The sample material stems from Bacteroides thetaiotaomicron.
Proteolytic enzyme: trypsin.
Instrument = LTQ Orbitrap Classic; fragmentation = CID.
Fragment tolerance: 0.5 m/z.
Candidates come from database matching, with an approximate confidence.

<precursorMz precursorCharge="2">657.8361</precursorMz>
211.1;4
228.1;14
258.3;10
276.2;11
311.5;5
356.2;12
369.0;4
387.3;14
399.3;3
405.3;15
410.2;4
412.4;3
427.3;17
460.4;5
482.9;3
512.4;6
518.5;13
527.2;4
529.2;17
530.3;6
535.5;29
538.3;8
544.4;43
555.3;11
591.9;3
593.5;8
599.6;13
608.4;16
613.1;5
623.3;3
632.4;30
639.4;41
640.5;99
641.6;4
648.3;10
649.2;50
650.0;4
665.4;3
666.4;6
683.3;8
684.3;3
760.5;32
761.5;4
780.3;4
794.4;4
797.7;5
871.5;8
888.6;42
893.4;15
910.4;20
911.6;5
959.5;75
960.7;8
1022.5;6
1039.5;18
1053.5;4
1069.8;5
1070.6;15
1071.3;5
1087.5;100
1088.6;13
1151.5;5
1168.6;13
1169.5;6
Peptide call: VQQAQQNLEEK [0.99]
Modified residues: none
Formula: C54H91N17O21
Calculated monoisotopic mass: 1313.6575 Da
Protein: Uncharacterized protein (GAN59_02160, A0A6I0SHJ6)
Species: Bacteroides thetaiotaomicron
Order taken from the database: none
Annotation: b2-NH3 (211.1), b2 (228.1), y2-H2O (258.3), y2 (276.2), b3 (356.2), y3-H2O (387.3), a4 (399.3), y3 (405.3), b4-NH3 (410.2), b4 (427.3), y4 (518.5), y9-H2O^2 (535.5), b5-NH3 (538.3), y9^2 (544.4), b5 (555.3), y10-H2O^2 (599.6), y10^2 (608.4), y5 (632.4), parent-H2O^2 (649.2), b6-H2O (665.4), b6-NH3 (666.4), b6 (683.3), b6+i (684.3), y6 (760.5), y6+i (761.5), b7-NH3 (780.3), y7-NH3 (871.5), y7 (888.6), b8-NH3 (893.4), b8 (910.4), y8 (959.5), y8+i (960.7), b9-NH3 (1022.5), b9 (1039.5), y9-NH3 (1070.6), y9 (1087.5), y9+i (1088.6), b10-NH3 (1151.5), b10 (1168.6), b10+i (1169.5)